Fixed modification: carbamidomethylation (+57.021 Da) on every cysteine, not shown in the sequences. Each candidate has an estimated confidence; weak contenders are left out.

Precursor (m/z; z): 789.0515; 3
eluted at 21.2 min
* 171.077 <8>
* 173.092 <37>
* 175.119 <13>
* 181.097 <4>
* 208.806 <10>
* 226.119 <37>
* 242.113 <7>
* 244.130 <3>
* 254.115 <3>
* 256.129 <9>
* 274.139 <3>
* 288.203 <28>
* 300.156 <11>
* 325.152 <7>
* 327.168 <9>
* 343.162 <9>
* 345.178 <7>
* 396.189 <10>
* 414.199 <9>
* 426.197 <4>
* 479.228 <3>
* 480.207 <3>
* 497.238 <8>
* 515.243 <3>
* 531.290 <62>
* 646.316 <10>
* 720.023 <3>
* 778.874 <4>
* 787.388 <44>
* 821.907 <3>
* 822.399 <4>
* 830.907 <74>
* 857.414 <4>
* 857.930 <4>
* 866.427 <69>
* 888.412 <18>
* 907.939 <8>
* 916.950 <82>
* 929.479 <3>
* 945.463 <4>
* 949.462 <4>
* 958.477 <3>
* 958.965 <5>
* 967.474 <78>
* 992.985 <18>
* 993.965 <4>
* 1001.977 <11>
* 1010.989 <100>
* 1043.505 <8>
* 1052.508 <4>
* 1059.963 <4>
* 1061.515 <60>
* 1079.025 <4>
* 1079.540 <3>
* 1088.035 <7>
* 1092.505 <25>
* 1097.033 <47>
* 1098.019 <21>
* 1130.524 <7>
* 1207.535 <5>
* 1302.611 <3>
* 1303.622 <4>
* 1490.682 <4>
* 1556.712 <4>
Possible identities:
1. ATATSTTASPLRDGFGGQDGGELR (firm)
Chemical formula: C97H157N31O38
Calculated monoisotopic mass: 2364.1306 Da
Error: +0.9 ppm
Intensity explained: 83%
Bonds covered: 15 of 23
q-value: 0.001
From protein: Prolyl hydroxylase EGLN2 (EGLN2, Q96KS0)
Organism: Homo sapiens
Measured neutral mass: 2364.133 Da
Assignments: [(1010.989, "y20++"), (916.950, "y18++"), (967.474, "y19++"), (830.907, "y16++"), (866.427, "y17++"), (531.290, "y5"), (1061.515, "y21++"), (1097.033, "y22++"), (787.388, "y15++"), (226.119, "b3-H2O"), (173.092, "b2"), (288.203, "y2"), (1092.505, "y11"), (888.412, "y9"), (175.119, "y1"), (1001.977, "y20-H2O++"), (300.156, "internal GEL"), (646.316, "y6"), (256.129, "internal ASP"), (414.199, "b5-H2O"), (327.168, "b4-H2O"), (907.939, "y18-H2O++"), (345.178, "b4"), (1088.035, "y22-H2O++"), (958.965, "y19-NH3++"), (1207.535, "y12"), (778.874, "y15-NH3++"), (1052.508, "y21-H2O++"), (857.414, "y17-H2O++"), (822.399, "y16-NH3++"), (515.243, "b6-H2O"), (274.139, "internal TAT"), (821.907, "y16-H2O++"), (958.477, "y19-H2O++"), (244.130, "b3")]

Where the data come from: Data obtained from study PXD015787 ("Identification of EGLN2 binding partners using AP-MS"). Sample species: Homo sapiens. Conditions of this sample: material: cell lysate GST pull-down; extract: GST affinity purification, tryptic peptides. Digestion: trypsin. Measured on Q Exactive (HCD).